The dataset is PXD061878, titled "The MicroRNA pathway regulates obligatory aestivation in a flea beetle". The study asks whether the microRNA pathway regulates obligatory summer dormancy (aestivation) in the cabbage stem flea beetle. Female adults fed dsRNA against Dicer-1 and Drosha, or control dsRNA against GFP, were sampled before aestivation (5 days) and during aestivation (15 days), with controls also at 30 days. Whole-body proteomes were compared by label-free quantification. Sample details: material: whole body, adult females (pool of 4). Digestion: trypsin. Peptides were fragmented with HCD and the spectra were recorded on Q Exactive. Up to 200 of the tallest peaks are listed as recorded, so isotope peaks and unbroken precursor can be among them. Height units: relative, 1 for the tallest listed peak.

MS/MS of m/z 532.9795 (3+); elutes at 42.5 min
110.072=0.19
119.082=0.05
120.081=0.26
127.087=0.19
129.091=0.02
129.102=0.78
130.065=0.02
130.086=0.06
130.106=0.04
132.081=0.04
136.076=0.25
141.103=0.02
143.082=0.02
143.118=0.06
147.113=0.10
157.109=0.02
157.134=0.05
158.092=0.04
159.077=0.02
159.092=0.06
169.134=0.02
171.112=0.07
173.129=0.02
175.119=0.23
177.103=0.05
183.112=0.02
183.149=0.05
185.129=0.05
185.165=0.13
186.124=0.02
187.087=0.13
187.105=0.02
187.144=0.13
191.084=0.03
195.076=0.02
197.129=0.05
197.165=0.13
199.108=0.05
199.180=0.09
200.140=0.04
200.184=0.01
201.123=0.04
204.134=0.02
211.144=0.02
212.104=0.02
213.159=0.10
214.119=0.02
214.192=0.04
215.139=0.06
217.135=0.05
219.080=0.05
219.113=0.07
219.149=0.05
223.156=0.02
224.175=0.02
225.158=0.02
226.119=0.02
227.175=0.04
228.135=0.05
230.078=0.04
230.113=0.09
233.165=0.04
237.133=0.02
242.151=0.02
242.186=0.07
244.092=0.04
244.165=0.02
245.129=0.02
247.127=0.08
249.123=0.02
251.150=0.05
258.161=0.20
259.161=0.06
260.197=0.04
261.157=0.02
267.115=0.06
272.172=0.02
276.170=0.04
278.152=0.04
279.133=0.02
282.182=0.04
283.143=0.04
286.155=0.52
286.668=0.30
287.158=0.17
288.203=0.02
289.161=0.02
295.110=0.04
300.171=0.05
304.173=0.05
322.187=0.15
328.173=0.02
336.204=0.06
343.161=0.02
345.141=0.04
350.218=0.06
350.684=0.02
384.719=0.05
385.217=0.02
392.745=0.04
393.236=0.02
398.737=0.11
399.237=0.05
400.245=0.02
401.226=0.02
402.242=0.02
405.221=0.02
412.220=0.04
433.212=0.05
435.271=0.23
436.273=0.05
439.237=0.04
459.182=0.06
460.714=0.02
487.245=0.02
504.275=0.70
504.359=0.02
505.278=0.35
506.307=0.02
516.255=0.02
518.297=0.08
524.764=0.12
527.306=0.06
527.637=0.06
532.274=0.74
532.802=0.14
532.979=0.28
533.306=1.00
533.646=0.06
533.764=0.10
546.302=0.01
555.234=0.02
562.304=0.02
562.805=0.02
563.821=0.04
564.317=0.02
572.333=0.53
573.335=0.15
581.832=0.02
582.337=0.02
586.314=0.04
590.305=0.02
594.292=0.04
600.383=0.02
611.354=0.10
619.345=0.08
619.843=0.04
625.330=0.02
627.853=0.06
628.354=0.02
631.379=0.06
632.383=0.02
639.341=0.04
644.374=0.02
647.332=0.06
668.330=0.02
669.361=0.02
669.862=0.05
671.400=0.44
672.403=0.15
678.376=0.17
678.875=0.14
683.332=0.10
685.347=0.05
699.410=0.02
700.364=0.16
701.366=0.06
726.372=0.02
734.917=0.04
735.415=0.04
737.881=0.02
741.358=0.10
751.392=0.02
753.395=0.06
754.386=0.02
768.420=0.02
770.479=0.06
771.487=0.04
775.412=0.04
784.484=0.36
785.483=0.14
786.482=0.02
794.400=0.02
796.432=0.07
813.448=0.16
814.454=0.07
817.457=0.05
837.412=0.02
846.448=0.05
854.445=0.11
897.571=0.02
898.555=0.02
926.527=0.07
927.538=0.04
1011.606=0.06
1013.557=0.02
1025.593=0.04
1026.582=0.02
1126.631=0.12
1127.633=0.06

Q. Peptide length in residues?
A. Residue count: 13.

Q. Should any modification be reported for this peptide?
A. No modifications to list.

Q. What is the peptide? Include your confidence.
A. {"KITQDNILVHIFR": "99%"}

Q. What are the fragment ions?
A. 175.119 -> y1+, 322.187 -> y2+, 435.271 -> y3+, 572.333 -> y4+, 286.668 -> y4++, 671.400 -> y5+, 336.204 -> y5++, 784.484 -> y6+, 392.745 -> y6++, 897.571 -> y7+, 1011.606 -> y8+, 506.307 -> y8++, 1126.631 -> y9+, 563.821 -> y9++, 627.853 -> y10++, 678.376 -> y11++, 734.917 -> y12++, 242.186 -> b2+, 586.314 -> b5+, 700.364 -> b6+, 350.684 -> b6++, 813.448 -> b7+, 926.527 -> b8+, 1025.593 -> b9+, 581.832 -> b10++, 157.109 -> y1-H2O+, 158.092 -> y1-NH3+, 278.152 -> y4-NH3++, 619.345 -> y10-NH3++, 669.361 -> y11-H2O++, 669.862 -> y11-NH3++, 224.175 -> b2-H2O+, 225.158 -> b2-NH3+, 683.332 -> b6-NH3+, 214.192 -> a2+, 527.306 -> precursor-NH3+++, 532.979 -> precursor+++, 343.161 -> internal DNI, 345.141 -> internal TQD, 350.218 -> internal LVH, 459.182 -> internal TQDN, 110.072 -> Imm-H, 120.081 -> Imm-F, 436.273 -> y3+ isotope, 527.637 -> precursor-NH3+++ isotope, 573.335 -> y4+ isotope, 582.337 -> b10++ isotope, 619.843 -> y10-NH3++ isotope, 628.354 -> y10++ isotope, 672.403 -> y5+ isotope, 678.875 -> y11++ isotope, 701.366 -> b6+ isotope, 735.415 -> y12++ isotope, 785.483 -> y6+ isotope, 786.482 -> y6+ 2nd isotope, 814.454 -> b7+ isotope, 927.538 -> b8+ isotope, 1127.633 -> y9+ isotope

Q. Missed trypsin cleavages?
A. After K1; 1 in total.

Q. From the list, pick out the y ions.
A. y1, y2, y3, y4, y5, y6, y7, y8, y9, y10, y11 and y12.

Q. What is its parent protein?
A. Uncharacterized protein (PSYICH_LOCUS2143, A0A9P0CI49), residues 96 to 108.

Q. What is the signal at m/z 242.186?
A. m/z 242.186 is assigned as b2+, that is, the first 2 residues (KI), charge 1+.